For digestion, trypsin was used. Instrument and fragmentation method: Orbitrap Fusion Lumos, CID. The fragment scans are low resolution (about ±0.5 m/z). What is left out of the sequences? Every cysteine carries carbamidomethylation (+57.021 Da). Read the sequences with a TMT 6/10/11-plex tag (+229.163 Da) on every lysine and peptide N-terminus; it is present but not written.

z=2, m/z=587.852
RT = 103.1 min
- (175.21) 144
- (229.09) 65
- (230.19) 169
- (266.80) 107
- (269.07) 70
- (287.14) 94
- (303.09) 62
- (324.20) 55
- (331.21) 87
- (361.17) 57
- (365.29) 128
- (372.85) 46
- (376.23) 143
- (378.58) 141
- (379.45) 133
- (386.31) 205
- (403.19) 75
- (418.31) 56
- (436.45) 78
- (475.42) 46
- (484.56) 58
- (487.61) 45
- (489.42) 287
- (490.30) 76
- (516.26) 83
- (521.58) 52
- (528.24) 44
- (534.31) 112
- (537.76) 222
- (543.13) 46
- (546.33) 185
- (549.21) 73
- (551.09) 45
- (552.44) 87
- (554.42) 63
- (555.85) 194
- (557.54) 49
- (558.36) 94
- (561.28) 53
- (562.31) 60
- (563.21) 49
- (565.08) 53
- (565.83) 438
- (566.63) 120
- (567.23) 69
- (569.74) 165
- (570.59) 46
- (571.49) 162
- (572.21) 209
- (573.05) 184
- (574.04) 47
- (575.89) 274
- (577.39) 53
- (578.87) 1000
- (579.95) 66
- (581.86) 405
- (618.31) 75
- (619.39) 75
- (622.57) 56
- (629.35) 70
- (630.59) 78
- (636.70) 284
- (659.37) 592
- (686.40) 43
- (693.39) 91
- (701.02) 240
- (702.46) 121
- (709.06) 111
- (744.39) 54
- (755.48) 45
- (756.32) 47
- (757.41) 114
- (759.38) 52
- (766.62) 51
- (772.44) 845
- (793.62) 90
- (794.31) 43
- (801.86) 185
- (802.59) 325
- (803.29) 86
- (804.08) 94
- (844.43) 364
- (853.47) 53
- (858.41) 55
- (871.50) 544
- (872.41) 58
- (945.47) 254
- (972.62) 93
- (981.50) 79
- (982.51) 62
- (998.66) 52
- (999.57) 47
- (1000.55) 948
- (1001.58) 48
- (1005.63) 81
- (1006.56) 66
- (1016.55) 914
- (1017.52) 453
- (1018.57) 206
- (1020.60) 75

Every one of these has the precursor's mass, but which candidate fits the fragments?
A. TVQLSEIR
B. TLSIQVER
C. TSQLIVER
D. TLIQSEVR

C
Series b and y, matched ions: 6 for A, 7 for B, 14 for C and 9 for D.

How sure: 0.99
Assignments:
ion	m/z
y1	175.21
y2-NH3	287.14
b1	331.21
y3	403.19
b2	418.31
y4	516.26
b3-H2O	528.24
b3	546.33
p-H2O++	578.87
y5	629.35
b4	659.37
b5-NH3	755.48
y6	757.41
b5	772.44
y7	844.43
b6-H2O	853.47
b6	871.50
b6 isotope	872.41
b7	1000.55
b7 isotope	1001.58